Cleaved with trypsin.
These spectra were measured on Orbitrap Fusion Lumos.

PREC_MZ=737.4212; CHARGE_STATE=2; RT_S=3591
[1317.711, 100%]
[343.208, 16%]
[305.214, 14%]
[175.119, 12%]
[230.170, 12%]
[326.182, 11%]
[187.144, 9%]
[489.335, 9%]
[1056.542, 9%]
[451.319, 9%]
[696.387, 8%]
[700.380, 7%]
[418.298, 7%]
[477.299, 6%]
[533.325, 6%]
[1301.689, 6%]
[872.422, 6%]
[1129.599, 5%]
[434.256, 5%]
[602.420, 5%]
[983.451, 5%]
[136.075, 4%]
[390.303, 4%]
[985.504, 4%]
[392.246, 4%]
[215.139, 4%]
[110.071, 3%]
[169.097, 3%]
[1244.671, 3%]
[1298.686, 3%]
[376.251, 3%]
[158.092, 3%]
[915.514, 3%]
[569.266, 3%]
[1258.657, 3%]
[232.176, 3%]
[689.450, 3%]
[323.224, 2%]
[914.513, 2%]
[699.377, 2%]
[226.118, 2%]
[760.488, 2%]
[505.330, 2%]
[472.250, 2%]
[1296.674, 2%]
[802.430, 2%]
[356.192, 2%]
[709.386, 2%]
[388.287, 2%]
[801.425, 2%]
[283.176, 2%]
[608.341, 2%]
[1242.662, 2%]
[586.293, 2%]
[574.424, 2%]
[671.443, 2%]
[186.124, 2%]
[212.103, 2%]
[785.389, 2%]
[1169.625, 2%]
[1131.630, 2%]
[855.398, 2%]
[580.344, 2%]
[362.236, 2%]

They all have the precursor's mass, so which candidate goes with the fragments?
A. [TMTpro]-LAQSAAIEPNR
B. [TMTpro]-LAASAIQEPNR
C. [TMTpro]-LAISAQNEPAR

[TMTpro]-LAISAQNEPAR, listed as C.

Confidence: confident
Annotation:
| m/z | ion |
|---|---|
| 158.092 | y1-NH3 |
| 175.119 | y1 |
| 305.214 | whole tag |
| 326.182 | y3-NH3 |
| 343.208 | y3 |
| 390.303 | a1 |
| 418.298 | b1 |
| 472.250 | y4 |
| 489.335 | b2 |
| 569.266 | y5-NH3 |
| 574.424 | a3 |
| 586.293 | y5 |
| 602.420 | b3 |
| 671.443 | b4-H2O |
| 689.450 | b4 |
| 760.488 | b5 |
| 785.389 | y7 |
| 855.398 | y8-NH3 |
| 872.422 | y8 |
| 985.504 | y9 |
| 1056.542 | y10 |
| 1131.630 | b8 |